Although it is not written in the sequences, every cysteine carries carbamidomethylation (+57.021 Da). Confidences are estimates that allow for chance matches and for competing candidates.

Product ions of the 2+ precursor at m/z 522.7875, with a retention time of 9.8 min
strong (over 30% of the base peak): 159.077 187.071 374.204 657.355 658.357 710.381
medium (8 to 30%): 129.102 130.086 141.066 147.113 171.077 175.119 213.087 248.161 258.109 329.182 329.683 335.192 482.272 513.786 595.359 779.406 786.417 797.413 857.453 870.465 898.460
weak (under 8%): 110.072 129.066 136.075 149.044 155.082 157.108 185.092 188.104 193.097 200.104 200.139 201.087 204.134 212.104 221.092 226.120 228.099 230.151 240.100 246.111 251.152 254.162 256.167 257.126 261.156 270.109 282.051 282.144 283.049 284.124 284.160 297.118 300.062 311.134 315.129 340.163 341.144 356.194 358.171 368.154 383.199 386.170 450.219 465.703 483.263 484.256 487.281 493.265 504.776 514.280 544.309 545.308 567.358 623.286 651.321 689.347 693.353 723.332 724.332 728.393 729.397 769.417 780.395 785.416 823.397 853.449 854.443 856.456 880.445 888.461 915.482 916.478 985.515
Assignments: 147.113: y1 +K | 248.161: y2 +T | 335.192: y3 +S | 450.219: y4 +D | 888.461: y8 | 254.162: b2 +RP | 383.199: b3 +E | 482.272: b4 +V | 595.359: b5 +L | 710.381: b6 +D | 797.413: b7 +S | 898.460: b8 +T | 129.102: y1-H2O | 130.086: y1-NH3 | 230.151: y2-H2O | 870.465: y8-H2O | 693.353: b6-NH3 | 779.406: b7-H2O | 780.395: b7-NH3 | 880.445: b8-H2O | 567.358: a5 | 769.417: a7 | 513.786: precursor-H2O(2+) | 514.280: precursor-NH3(2+)
Plausible peptides:
1) RPEVLDSTK	near certain, 99%
Modifications: none | Molecular formula: C44H77N13O16 | Calculated mass: 1043.5611 Da | Matched intensity: 29% | Bonds covered: 8 of 8 | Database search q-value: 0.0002 | Protein match: Cytochrome b-c1 complex subunit Rieske, mitochondrial (UQCRFS1, P13272) | Residues whose order the peaks leave open: none

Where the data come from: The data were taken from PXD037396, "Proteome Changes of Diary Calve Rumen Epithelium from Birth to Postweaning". Taxonomy: Bos taurus. The study follows how the rumen epithelium of dairy calves changes in protein make-up from birth to after weaning. Male Holstein calves were sampled at day 0, 30, 60 and 90 of age, five per age. Their rumen epithelium was profiled by label-free shotgun proteomics. The sample: strain: Holstein; material: rumen epithelium. Digestion was done with trypsin. Spectra were recorded on Q Exactive HF using HCD fragmentation.